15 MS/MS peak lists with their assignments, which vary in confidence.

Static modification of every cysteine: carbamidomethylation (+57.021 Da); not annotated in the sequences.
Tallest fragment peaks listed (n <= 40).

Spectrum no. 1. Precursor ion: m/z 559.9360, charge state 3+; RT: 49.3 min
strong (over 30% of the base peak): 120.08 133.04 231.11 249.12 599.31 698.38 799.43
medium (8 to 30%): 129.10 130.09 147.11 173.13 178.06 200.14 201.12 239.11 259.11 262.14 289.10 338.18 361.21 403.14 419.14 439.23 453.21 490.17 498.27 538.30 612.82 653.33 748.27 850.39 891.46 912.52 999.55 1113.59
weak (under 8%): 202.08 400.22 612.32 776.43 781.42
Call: EFCQNSITVTHVDK (99%)
Matched intensity: 80%
What each peak is:
imm(F)	120.08
y1-H2O	129.10
y1-NH3	130.09
imm(C(cam))	133.04
y1	147.11
SI-CO internal	173.13
SI internal	201.12
NS internal	202.08
TH internal	239.11
a2	249.12
b2-H2O	259.11
y2	262.14
CQ internal	289.10
VTH internal	338.18
y3	361.21
y7++	400.22
CQN internal	403.14
b3-H2O	419.14
TVTH internal	439.23
THVD internal	453.21
CQNS internal	490.17
y4	498.27
y5	599.31
y11-H2O++	612.32
y11-NH3++	612.82
y6	698.38
b6-H2O	748.27
y7-H2O	781.42
y7	799.43
y8	912.52
y9	999.55
y10	1113.59

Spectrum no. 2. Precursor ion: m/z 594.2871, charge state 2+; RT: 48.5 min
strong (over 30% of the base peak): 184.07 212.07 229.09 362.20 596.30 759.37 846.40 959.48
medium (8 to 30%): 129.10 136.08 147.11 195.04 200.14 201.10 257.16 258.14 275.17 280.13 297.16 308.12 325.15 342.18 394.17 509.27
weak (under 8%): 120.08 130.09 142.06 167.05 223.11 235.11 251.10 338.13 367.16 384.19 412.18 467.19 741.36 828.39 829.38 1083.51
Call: NNLSYSFSQK (99%)
Matched intensity: 81%
What each peak is:
imm(F)	120.08
y1-H2O	129.10
y1-NH3	130.09
imm(Y)	136.08
y1	147.11
a2	201.10
b2-NH3	212.07
SY-CO internal	223.11
b2	229.09
SF internal	235.11
SY internal	251.10
y2-H2O	257.16
y2-NH3	258.14
y2	275.17
b3-NH3	325.15
SYS internal	338.13
b3	342.18
y3	362.20
b4-NH3	412.18
y4	509.27
y5	596.30
y6-H2O	741.36
y6	759.37
y7-H2O	828.39
y7-NH3	829.38
y7	846.40
y8	959.48

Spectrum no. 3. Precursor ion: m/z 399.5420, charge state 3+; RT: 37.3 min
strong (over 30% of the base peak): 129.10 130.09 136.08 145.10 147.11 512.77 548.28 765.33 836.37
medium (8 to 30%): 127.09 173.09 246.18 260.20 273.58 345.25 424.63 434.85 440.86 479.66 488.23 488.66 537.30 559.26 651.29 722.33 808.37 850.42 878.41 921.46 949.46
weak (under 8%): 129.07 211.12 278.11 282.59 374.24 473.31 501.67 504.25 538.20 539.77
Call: TAARMEYNLK (99%)
Matched intensity: 61%
What each peak is:
y1-H2O	129.10
y1-NH3	130.09
imm(Y)	136.08
a2	145.10
y1	147.11
b2	173.09
y2	260.20
YN internal	278.11
y3	374.24
ARME internal	488.23
y8-NH3++	504.25
y8++	512.77
y4	537.30
MEYN internal	538.20
y9-NH3++	539.77
y9++	548.28

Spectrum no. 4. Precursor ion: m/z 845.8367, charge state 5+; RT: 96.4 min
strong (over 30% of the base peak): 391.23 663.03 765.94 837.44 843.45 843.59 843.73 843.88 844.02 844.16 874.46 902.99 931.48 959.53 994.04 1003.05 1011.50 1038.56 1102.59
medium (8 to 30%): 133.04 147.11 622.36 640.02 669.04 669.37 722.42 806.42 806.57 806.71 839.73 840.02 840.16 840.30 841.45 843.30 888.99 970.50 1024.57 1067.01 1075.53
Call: ATVGLRQEDHERVLSILSAQCNGCSTVANGDRLLLPFK (90%)
Matched intensity: 51%
What each peak is:
imm(C(cam))	133.04
y1	147.11
y3	391.23
y11++	622.36
b17+++	640.02
y13++	722.42
y14++	765.94
b15-H2O++	837.44
y16++	874.46
b16++	902.99
y17++	931.48
b17++	959.53
b9	970.50
b18-H2O++	994.04
y18++	1011.50
b19++	1038.56
y19-NH3++	1067.01
y19++	1075.53
b20++	1102.59

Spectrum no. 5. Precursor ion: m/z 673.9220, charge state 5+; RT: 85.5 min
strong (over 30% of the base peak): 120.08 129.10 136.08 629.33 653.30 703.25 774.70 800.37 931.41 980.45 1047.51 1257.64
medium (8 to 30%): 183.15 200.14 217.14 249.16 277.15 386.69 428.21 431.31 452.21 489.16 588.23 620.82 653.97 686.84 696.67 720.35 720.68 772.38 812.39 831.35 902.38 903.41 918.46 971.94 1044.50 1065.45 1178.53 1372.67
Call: YARFDFMLYAKPCCAVDPIENEEDRKK (90%)
Matched intensity: 88%
What each peak is:
imm(F)	120.08
y1-H2O	129.10
imm(Y)	136.08
AK internal	200.14
LY-CO internal	249.16
LY internal	277.15
y3	431.31
PCCA internal	489.16
PCCAV internal	588.23
y10-NH3++	620.82
y10++	629.33
b5	653.30
y16+++	653.97
y11++	686.84
y17+++	696.67
PCCAVD internal	703.25
y18+++	720.35
y18+++ isotope	720.68
a6	772.38
y19+++	774.70
b6	800.37
y20+++	812.39
a7	903.41
y7	918.46
b7	931.41
y16-NH3++	971.94
y16++	980.45
b8	1044.50
y8	1047.51
y10	1257.64
y11	1372.67

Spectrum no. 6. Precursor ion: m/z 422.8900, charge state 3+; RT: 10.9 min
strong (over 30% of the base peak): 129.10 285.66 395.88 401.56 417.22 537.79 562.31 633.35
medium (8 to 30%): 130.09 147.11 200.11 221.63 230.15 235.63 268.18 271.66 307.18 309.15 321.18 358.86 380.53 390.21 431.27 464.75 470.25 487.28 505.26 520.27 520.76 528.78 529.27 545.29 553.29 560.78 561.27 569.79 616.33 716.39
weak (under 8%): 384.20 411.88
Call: KRMAM(+15.99)AMRQK (95%)
Matched intensity: 57%
What each peak is:
y1-H2O	129.10
y1-NH3	130.09
y1	147.11
b3-NH3++	200.11
b4-NH3++	235.63
b2-NH3	268.18
b5-NH3++	309.15
precursor-CH4SO+++	401.56
precursor-NH3+++	417.22
y3	431.27
b4-NH3	470.25
b4	487.28
y9-CH4SO++	537.79
y4-NH3	545.29
b9++	560.78
y9-NH3++	561.27
y4	562.31
y9++	569.79
y5-NH3	616.33
y5	633.35
y6-CH4SO	716.39

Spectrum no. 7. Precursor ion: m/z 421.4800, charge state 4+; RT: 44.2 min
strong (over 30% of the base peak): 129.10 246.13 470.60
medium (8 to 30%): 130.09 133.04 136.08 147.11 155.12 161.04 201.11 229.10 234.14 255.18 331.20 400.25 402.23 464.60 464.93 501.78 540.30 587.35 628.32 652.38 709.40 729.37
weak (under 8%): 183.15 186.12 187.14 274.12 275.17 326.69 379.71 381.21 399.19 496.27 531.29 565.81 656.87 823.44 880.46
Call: CLPIRGIDGNGKAPSK (99%)
Matched intensity: 58%
What each peak is:
y1-H2O	129.10
y1-NH3	130.09
a1	133.04
y1	147.11
GK internal	186.12
y2	234.14
a2	246.13
b2	274.12
y3	331.20
y8++	379.71
y4	402.23
y14+++	470.60
y6	587.35
PIRGID internal	652.38
y13++	656.87

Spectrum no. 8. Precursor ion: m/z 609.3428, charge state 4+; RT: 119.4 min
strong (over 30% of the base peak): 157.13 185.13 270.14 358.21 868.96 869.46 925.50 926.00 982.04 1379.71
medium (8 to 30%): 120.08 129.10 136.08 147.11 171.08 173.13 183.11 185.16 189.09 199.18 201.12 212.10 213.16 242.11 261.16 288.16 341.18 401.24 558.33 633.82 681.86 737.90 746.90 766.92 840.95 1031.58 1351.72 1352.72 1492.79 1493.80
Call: IASTVLIGFYLRHYLESLPNK (99%)
Matched intensity: 81%
What each peak is:
imm(F)	120.08
y1-H2O	129.10
imm(Y)	136.08
y1	147.11
a2	157.13
ST-H2O internal	171.08
TV-CO internal	173.13
TV-H2O internal	183.11
b2	185.13
VL-CO internal	185.16
ST internal	189.09
TV internal	201.12
PN internal	212.10
VL internal	213.16
y2	261.16
STV-H2O internal	270.14
STV internal	288.16
y3-NH3	341.18
y3	358.21
STVL internal	401.24
y5	558.33
y12++	766.92
y14++	868.96
y14++ isotope	869.46
y15++	925.50
y15++ isotope	926.00
y16++	982.04
y17++	1031.58

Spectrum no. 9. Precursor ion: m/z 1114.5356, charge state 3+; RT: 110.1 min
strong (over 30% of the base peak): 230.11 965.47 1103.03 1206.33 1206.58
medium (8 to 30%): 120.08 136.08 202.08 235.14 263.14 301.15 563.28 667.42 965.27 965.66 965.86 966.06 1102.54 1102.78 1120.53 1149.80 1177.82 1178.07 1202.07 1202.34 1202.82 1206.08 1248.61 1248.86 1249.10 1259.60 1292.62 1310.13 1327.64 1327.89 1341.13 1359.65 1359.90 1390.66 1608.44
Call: YVSNVVYEYTNNYYMVDNRVFVVTFDK (60%) / something else (40%)
What each peak is:
imm(F)	120.08
imm(Y)	136.08
a2	235.14
b2	263.14
b5	563.28

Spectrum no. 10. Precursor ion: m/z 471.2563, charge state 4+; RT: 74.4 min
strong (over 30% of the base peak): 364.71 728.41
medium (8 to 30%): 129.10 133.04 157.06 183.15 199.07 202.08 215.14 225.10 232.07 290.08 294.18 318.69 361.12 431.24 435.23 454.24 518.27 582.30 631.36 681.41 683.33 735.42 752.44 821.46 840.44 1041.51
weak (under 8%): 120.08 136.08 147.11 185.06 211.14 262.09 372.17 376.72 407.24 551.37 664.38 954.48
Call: SNLRPIACEIPLSHFK (99%)
Matched intensity: 83%
What each peak is:
imm(F)	120.08
y1-H2O	129.10
imm(C(cam))	133.04
y1	147.11
PI-CO internal	183.15
b2-NH3	185.06
b2	202.08
PI internal	211.14
SH internal	225.10
AC internal	232.07
CE-CO internal	262.09
CE internal	290.08
y2	294.18
ACE internal	361.12
y6++	364.71
SHF internal	372.17
b7++	376.72
y3	431.24
PLSH internal	435.23
b4-NH3	454.24
y4	518.27
PLSHF internal	582.30
y5	631.36
b6-NH3	664.38
b6	681.41
y6	728.41
b7-NH3	735.42
b7	752.44
b9	1041.51

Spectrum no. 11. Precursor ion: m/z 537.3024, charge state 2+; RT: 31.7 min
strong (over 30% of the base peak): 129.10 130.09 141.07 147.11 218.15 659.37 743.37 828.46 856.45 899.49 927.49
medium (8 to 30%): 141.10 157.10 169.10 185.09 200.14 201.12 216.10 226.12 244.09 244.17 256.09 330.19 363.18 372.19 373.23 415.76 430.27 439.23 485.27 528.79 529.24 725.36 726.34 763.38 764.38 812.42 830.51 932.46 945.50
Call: NEERLTIAK (99%)
Matched intensity: 74%
What each peak is:
y1-H2O	129.10
y1-NH3	130.09
y1	147.11
y2-H2O	200.14
y2-NH3	201.12
a2	216.10
y2	218.15
b2	244.09
b6-H2O++	363.18
b6++	372.19
y7++	415.76
precursor-NH3++	528.79
b4	529.24
b6-H2O	725.36
b6-NH3	726.34
b6	743.37
a7	828.46
y7	830.51
b7	856.45
a8	899.49
b8	927.49

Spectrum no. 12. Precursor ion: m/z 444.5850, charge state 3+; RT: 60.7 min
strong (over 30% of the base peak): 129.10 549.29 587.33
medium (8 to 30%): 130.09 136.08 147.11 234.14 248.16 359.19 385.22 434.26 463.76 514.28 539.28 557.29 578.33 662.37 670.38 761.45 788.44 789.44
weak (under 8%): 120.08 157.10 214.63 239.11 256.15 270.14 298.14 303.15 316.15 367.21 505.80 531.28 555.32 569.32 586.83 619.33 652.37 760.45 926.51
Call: KETPTLLDSISK (99%)
Matched intensity: 54%
What each peak is:
y1-H2O	129.10
y1-NH3	130.09
y1	147.11
y2	234.14
b5-H2O++	270.14
LDS-H2O internal	298.14
LDS internal	316.15
b3	359.19
y4	434.26
y5-H2O	531.28
b5-H2O	539.28
y5	549.29
b5	557.29
b6-H2O	652.37
y6	662.37
b6	670.38

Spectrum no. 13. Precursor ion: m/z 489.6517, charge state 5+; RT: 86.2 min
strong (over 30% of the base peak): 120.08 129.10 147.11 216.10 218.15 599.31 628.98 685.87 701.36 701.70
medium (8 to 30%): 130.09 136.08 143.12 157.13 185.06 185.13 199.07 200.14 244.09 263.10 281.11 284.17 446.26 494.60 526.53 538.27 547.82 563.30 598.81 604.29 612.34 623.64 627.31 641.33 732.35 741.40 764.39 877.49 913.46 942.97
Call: NEVGNRFEQFELRLHELDAK (90%)
Matched intensity: 56%
What each peak is:
imm(F)	120.08
y1-H2O	129.10
y1-NH3	130.09
y1	147.11
y2-H2O	200.14
a2	216.10
y2	218.15
b2	244.09
y4	446.26
y9++	547.82
y10++	612.34
y11++	685.87
y17+++	701.36
y17+++ isotope	701.70
b12++	732.35
y12-NH3++	741.40

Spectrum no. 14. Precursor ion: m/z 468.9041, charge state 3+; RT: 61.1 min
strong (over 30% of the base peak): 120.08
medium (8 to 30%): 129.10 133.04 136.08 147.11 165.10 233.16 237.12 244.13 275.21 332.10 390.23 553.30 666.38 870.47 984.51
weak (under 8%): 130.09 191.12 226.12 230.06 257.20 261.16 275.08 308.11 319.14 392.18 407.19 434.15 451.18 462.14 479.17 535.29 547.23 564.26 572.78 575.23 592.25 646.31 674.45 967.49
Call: IFCNGFIYDKK (99%)
Matched intensity: 86%
What each peak is:
imm(F)	120.08
y1-H2O	129.10
y1-NH3	130.09
imm(C(cam))	133.04
imm(Y)	136.08
y1	147.11
a2	233.16
DK internal	244.13
y2-H2O	257.20
b2	261.16
CN internal	275.08
y2	275.21
FC internal	308.11
NGF internal	319.14
CNG internal	332.10
y3	390.23
IYD internal	392.18
YDK internal	407.19
FCNG internal	479.17
y4-H2O	535.29
y4	553.30
y9-NH3++	564.26
y9++	572.78
b5-NH3	575.23
b5	592.25
y10++	646.31
y5	666.38
y7	870.47
y8-NH3	967.49
y8	984.51

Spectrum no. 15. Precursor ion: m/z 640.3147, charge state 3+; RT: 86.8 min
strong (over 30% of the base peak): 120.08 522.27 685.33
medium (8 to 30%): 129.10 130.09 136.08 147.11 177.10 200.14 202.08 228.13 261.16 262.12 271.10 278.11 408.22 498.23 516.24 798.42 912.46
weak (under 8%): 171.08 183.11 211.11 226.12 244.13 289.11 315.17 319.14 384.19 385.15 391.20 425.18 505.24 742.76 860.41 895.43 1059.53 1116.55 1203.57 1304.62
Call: INSNSVTSGFNIYNFNK (99%)
Matched intensity: 92%
What each peak is:
imm(F)	120.08
y1-H2O	129.10
y1-NH3	130.09
imm(Y)	136.08
y1	147.11
a2	200.14
NS internal	202.08
b2-NH3	211.11
b2	228.13
y2-NH3	244.13
y2	261.16
FN internal	262.12
SNS-H2O internal	271.10
YN internal	278.11
SNS internal	289.11
b3	315.17
GFN internal	319.14
y3-NH3	391.20
y3	408.22
YNF internal	425.18
b5-H2O	498.23
y4-NH3	505.24
b5	516.24
y4	522.27
y5	685.33
y6	798.42
b9	860.41
y7-NH3	895.43
y7	912.46
y8	1059.53
y9	1116.55
y10	1203.57
y11	1304.62

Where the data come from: The enzyme used for digestion was trypsin. Data were collected with HCD fragmentation on Orbitrap Exploris 480.